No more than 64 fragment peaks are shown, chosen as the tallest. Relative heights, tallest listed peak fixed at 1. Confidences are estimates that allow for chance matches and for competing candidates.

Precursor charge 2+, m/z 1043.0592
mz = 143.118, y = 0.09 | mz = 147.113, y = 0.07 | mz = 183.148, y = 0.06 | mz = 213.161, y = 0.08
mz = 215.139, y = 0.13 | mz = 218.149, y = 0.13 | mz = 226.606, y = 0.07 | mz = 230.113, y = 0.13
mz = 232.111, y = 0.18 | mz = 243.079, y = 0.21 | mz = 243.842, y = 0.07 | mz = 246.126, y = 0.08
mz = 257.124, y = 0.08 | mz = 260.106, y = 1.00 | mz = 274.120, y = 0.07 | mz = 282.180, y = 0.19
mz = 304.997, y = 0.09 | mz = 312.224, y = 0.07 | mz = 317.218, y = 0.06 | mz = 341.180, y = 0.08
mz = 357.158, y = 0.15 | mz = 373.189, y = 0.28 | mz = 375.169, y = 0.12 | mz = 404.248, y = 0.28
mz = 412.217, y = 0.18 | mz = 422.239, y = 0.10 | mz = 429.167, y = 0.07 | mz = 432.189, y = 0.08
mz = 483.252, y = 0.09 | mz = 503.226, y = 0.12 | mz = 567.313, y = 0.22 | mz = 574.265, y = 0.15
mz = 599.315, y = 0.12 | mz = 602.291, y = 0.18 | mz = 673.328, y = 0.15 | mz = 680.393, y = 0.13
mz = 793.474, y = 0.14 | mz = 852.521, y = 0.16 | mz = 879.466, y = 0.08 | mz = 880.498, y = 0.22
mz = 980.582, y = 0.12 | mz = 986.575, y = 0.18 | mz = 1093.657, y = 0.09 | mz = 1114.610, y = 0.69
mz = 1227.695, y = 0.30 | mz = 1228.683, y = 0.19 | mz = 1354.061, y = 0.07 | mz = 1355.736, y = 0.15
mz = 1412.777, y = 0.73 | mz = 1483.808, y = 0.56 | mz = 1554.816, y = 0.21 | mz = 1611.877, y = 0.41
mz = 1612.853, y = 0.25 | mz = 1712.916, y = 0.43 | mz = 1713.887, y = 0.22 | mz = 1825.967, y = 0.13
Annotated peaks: [(147.113, "y1+"), (215.139, "internal IT"), (218.149, "y2+"), (230.113, "internal TGA"), (232.111, "a2+"), (246.126, "internal C[Carbamidomethyl]I-CO"), (257.124, "internal AGQ"), (260.106, "b2+"), (274.120, "internal C[Carbamidomethyl]I"), (317.218, "y3+"), (357.158, "internal C[Carbamidomethyl]IT-H2O"), (373.189, "b3+"), (375.169, "internal C[Carbamidomethyl]IT"), (404.248, "y4+"), (432.189, "internal C[Carbamidomethyl]ITG"), (567.313, "y5+"), (602.291, "b6+"), (673.328, "b7+"), (680.393, "y6+"), (793.474, "y7+"), (880.498, "y8+"), (1114.610, "y10+"), (1227.695, "y11+"), (1355.736, "y12+"), (1412.777, "y13+"), (1483.808, "y14+"), (1611.877, "y16+"), (1712.916, "y17+")]
Best match: VC[Carbamidomethyl]ITGAAGQIAYSLLYSVAK
Match confidence: secure, 99%
Other contenders: nothing close
Modified residues: carbamidomethylation on C2
Precursor mass error: +3.0 ppm
Explained intensity: 67%
Bonds covered: 16 of 19
Observed mass: 2084.104 Da
Residues whose order the peaks leave open: V1-C2, G5-A6, A11-Y12

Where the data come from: The digest was prepared with trypsin. Spectra from Q Exactive HF-X, fragmentation method HCD.